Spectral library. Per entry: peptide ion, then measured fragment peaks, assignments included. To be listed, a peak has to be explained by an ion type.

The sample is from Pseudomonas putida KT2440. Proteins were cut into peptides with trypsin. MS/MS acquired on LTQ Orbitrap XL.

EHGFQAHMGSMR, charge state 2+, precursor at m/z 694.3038
110.0719	21	imm. H
175.1188	45	y(1)
249.0982	80	b(2)-H2O
267.1092	74	b(2)
324.1303	9	b(3)
561.2524	20	y(10)++
581.2460	24	y(5)
629.7814	39	y(11)++
685.2891	93	precursor-H2O++
718.3064	39	y(6)
789.3552	70	y(7)
917.4117	34	y(8)
1064.4747	9	y(9)
1121.5024	100	y(10)
Assignment confidence: 99%